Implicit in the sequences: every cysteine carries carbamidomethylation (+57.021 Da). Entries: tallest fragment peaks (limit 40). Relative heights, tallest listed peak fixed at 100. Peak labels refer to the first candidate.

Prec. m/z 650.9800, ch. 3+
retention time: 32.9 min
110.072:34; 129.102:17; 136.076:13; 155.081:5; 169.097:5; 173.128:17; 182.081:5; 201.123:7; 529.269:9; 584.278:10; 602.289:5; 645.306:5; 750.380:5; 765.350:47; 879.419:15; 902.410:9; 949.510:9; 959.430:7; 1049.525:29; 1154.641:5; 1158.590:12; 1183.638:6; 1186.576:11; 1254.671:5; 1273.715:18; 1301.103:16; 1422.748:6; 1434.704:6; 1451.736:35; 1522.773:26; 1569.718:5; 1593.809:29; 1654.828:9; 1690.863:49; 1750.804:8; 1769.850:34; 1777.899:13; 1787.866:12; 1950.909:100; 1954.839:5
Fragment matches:
182.081  y1
765.350  y6
902.410  y7
959.430  y8
1750.804  y14
584.278  y14³⁺
201.123  b2
750.380  b6
879.419  b7
1049.525  b9
1186.576  b10
1654.828  b14
1769.850  b15
173.128  a2
1158.590  a10
645.306  p-NH3³⁺
110.072  imm(H)
136.076  imm(Y)
Best match: SLYRTEELGHPRSQDY, probability 0.99
Modifications: none; Elemental formula: C84H127N25O29; Calculated monoisotopic mass: 1949.9232 Da; Share of listed intensity explained: 42%; Bond coverage: 8 of 15; Protein: Inorganic pyrophosphatase 2, mitochondrial (Ppa2, Q91VM9); Taxon: Mus musculus; Neutral mass: 1949.918 Da; Order not shown by the fragments: S1-L2, Y3-E6, P11-Q14

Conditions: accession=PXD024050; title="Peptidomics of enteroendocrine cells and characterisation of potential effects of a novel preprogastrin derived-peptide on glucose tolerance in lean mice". Organism: Mus musculus. Proteolytic digestion was not part of the sample preparation. Acquired on Q Exactive.